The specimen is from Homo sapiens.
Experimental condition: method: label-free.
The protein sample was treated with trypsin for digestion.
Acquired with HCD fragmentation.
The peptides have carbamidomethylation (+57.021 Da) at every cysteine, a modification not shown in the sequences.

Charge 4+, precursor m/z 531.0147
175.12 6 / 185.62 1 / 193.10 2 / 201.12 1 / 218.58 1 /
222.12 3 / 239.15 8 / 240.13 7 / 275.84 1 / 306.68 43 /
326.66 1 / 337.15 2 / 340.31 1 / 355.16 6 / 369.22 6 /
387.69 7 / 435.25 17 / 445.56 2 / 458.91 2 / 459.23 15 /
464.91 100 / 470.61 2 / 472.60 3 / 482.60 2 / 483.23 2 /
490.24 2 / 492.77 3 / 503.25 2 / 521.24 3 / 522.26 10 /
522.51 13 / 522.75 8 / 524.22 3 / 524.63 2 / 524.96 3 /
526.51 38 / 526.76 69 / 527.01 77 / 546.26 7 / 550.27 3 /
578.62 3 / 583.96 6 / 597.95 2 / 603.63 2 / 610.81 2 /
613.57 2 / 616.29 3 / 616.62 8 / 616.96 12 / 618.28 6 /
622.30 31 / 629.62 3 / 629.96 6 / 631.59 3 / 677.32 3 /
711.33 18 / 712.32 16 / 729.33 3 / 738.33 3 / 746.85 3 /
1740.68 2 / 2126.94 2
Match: QKDLEDHRDDKESRPPR (prob. 0.99)
Mods: none | Molecular formula: C86H141N31O32 | Intensity explained: 76% | Backbone bonds with an ion: 11 of 16 | Source protein: Histone-lysine N-methyltransferase EZH2 (EZH2, Q15910) | Protein positions: 200-216 | Protein's organism: Homo sapiens
Ion assignments:
175.12 6 (y1) / 185.62 1 (n/a) / 193.10 2 (n/a) / 201.12 1 (n/a) / 218.58 1 (n/a) /
222.12 3 (n/a) / 239.15 8 (b2-H2O) / 240.13 7 (b2-NH3) / 275.84 1 (n/a) / 306.68 43 (y5²⁺) /
326.66 1 (n/a) / 337.15 2 (n/a) / 340.31 1 (n/a) / 355.16 6 (b3-NH3) / 369.22 6 (y3) /
387.69 7 (n/a) / 435.25 17 (y7²⁺) / 445.56 2 (n/a) / 458.91 2 (n/a) / 459.23 15 (n/a) /
464.91 100 (y11³⁺) / 470.61 2 (n/a) / 472.60 3 (n/a) / 482.60 2 (n/a) / 483.23 2 (n/a) /
490.24 2 (n/a) / 492.77 3 (y8²⁺) / 503.25 2 (y12³⁺) / 521.24 3 (n/a) / 522.26 10 (n/a) /
522.51 13 (n/a) / 522.75 8 (n/a) / 524.22 3 (int. DHRD) / 524.63 2 (n/a) / 524.96 3 (n/a) /
526.51 38 (precursor-H2O⁴⁺) / 526.76 69 (precursor-NH3⁴⁺) / 527.01 77 (precursor-NH3⁴⁺ M+1) / 546.26 7 (y13³⁺) / 550.27 3 (y9²⁺) /
578.62 3 (n/a) / 583.96 6 (y14³⁺) / 597.95 2 (n/a) / 603.63 2 (n/a) / 610.81 2 (n/a) /
613.57 2 (n/a) / 616.29 3 (n/a) / 616.62 8 (n/a) / 616.96 12 (n/a) / 618.28 6 (n/a) /
622.30 31 (y15³⁺) / 629.62 3 (n/a) / 629.96 6 (n/a) / 631.59 3 (n/a) / 677.32 3 (n/a) /
711.33 18 (b6-H2O) / 712.32 16 (b6-NH3) / 729.33 3 (b6) / 738.33 3 (n/a) / 746.85 3 (n/a) /
1740.68 2 (n/a) / 2126.94 2 (n/a)